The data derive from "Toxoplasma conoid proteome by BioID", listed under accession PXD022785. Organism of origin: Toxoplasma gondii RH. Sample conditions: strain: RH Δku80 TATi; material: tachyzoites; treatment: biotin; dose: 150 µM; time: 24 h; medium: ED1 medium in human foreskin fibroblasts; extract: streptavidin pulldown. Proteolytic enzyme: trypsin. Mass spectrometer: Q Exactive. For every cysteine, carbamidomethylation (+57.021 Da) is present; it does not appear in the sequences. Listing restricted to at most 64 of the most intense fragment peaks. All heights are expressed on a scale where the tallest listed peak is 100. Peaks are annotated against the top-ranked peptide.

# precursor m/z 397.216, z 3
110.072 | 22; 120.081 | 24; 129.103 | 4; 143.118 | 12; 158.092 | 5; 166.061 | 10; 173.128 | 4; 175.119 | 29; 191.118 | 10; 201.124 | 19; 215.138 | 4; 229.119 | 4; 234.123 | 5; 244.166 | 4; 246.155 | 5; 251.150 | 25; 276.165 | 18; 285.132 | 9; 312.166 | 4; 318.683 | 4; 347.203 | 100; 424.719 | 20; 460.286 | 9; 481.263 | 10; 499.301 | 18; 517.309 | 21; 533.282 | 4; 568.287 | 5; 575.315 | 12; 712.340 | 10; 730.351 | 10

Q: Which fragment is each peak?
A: 175.12: y1, 276.17: y2, 347.20: y3, 460.29: y4, 517.31: y5, 251.15: b2, 730.35: b7, 158.09: y1-NH3, 499.30: y5-H2O, 568.29: b5-H2O, 712.34: b7-H2O, 285.13: int. HF, 110.07: immonium H, 120.08: immonium F

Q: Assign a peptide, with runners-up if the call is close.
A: IHFTSSGIATR
Reliability: confident, 99%